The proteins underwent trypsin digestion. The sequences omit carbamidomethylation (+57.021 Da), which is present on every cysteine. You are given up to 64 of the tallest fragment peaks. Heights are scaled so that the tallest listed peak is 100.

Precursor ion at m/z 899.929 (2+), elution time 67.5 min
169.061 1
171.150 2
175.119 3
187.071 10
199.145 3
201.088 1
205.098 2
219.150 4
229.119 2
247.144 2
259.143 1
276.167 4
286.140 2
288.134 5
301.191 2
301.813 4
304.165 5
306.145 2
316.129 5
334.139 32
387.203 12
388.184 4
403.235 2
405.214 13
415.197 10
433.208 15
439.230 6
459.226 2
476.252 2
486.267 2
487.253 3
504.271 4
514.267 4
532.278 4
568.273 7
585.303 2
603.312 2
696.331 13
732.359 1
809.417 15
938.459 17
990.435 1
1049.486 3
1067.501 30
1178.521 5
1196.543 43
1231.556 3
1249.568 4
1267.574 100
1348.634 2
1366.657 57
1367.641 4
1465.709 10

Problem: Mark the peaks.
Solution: 169.061: b2-H2O, 171.150: int(VV-CO), 175.119: y1, 187.071: b2, 199.145: int(VV), 201.088: int(AE), 205.098: int(GF), 219.150: int(FV-CO), 247.144: int(FV), 259.143: y2-NH3, 276.167: y2, 304.165: int(GFV), 306.145: a3, 316.129: b3-H2O, 334.139: b3, 403.235: int(GFVV), 405.214: a4, 415.197: b4-H2O, 433.208: b4, 439.230: y3, 514.267: b5-H2O, 532.278: b5, 568.273: y4, 585.303: b6-H2O, 603.312: b6, 696.331: y5, 732.359: b7, 809.417: y6, 938.459: y7, 990.435: b9, 1049.486: y8-H2O, 1067.501: y8, 1196.543: y9, 1249.568: y10-H2O, 1267.574: y10, 1348.634: y11-H2O, 1366.657: y11, 1465.709: y12

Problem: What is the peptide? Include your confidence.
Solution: EGFVVAEEEIQEYTR
Probability correct: 99%
Lower-ranked matches: none close

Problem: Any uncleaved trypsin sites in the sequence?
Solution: It has none.

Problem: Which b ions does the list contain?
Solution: b2, b3, b4, b5, b6, b7 and b9.

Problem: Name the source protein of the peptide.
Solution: N-acetyltransferase domain-containing protein (SMACR_08486, A0A8S9A124), residues 197 to 211.

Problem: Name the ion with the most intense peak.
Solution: What appears at m/z 1267.574 is y10, namely the last 10 residues (AEEEIQEYTR), charge 1+.